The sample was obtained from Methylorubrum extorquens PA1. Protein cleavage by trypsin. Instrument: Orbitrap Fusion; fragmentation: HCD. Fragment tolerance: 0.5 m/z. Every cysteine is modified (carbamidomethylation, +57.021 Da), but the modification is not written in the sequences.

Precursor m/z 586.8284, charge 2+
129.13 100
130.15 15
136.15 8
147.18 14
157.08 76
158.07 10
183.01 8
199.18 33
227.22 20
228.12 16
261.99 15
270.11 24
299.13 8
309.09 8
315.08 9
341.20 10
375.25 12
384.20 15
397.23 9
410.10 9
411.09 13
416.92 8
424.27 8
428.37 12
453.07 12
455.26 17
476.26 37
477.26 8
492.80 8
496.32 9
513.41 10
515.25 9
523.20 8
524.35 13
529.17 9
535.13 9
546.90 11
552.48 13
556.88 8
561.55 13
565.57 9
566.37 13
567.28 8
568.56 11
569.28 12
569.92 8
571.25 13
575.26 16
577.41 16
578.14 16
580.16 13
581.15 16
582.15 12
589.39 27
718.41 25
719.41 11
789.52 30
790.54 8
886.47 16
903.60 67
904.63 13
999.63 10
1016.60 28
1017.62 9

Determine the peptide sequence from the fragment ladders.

Precursor m/z 586.8284 at 2+ works out to 1171.642 Da neutral mass.

y series, reading in from the C-terminus, initial value water plus a proton (19.018):
y1 147.18: +128.16 = K/Q
y3 375.25: +228.07 = maybe D + L/I, or E + V, or M + P, or N + N; order not shown
y4 476.26: +101.01 = T
y5 589.39: +113.13 = L/I
y6 718.41: +129.02 = E
y7 789.52: +71.11 = A
y8 903.60: +114.08 = N
y9 1016.60: +113.00 = L/I
What is left from the last y ion to MH+: 156.05 = maybe R, or G + V; order not shown

b ladder as read from the N-terminus, with a proton (1.007) as the base:
b 157.08: +156.07 = maybe R, or G + V; order not shown
b 270.11: +113.03 = L/I
b 384.20: +114.09 = N
b 455.26: +71.06 = A

Putting the steps together: <gap 156.07>LNAELT<gap 228.07>(K/Q). This is not a full sequence. Any L could be I.

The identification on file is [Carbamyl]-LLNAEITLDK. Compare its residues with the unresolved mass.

[Carbamyl]-L weighs 156.090, for the gap of 156.07.
LD weighs 228.111, for the gap of 228.07.
The whole peptide comes to 1171.645 Da, against 1171.642 measured.

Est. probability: 90%
Peak identities:
ion	m/z
y1 +K	147.18
y3 +LD	375.25
y4 +T	476.26
y5 +I	589.39
y6 +E	718.41
y7 +A	789.52
y8 +N	903.60
y9 +L	1016.60
b1 +[Carbamyl]-L	157.08
b2 +L	270.11
b3 +N	384.20
b4 +A	455.26
y8-NH3	886.47
b5-H2O	566.37
a1	129.13
y4 isotope	477.26
y6 isotope	719.41
y7 isotope	790.54
y8 isotope	904.63
y9 isotope	1017.62